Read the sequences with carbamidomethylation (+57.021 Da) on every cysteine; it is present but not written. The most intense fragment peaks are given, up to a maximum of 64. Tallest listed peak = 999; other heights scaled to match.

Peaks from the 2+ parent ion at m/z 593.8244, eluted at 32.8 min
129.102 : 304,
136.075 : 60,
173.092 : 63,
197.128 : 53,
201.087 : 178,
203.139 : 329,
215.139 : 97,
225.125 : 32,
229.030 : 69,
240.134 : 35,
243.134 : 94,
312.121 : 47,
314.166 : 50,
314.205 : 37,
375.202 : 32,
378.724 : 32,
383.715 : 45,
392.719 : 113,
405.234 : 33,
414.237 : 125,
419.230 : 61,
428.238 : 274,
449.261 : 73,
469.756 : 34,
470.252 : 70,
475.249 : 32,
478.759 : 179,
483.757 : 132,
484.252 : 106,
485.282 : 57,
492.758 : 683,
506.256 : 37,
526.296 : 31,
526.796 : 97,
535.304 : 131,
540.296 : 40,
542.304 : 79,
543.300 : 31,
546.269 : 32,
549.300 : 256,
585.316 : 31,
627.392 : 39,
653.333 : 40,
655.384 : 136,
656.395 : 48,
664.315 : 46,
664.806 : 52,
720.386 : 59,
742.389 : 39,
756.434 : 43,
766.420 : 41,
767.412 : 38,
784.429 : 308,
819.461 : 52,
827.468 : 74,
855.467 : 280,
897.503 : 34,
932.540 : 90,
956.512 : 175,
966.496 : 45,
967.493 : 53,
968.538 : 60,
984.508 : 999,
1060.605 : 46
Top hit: KRQELEAELA (prob. 0.99)
Formula: C50H87N15O18; Calculated monoisotopic mass: 1185.6354 Da; Precursor mass error: -0.9 ppm; Matched intensity: 66%; Cleavages seen: 6 of 9; From protein: Plectin (PLEC, Q15149); Protein positions: 1886-1895; Observed mass: 1185.634 Da; Order not fixed by the main ion series: K1-E4
Assigned peaks:
m/z 984.508: b8+
m/z 492.758: b8++
m/z 203.139: y2+
m/z 784.429: b6+
m/z 855.467: b7+
m/z 428.238: b7++
m/z 549.300: b9++
m/z 201.087: int EA
m/z 956.512: a8+
m/z 655.384: b5+
m/z 483.757: b8-H2O++
m/z 392.719: b6++
m/z 215.139: int EL-CO
m/z 243.134: int EL
m/z 542.304: b4+
m/z 827.468: a7+
m/z 173.092: int EA-CO
m/z 419.230: b7-H2O++
m/z 967.493: b8-H2O+ M+1
m/z 966.496: b8-H2O+
m/z 383.715: b6-H2O++
m/z 756.434: a6+
m/z 766.420: b6-H2O+
m/z 540.296: b9-H2O++
m/z 627.392: a5+
m/z 225.125: int EL-H2O
m/z 585.316: prec-NH3++

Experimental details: In terms of species, the sample is from Homo sapiens. Conditions of this sample: material: frontal cortex; clinical group: Alzheimer's disease. Enzyme: Lys-N. These are HCD spectra acquired on Orbitrap Eclipse.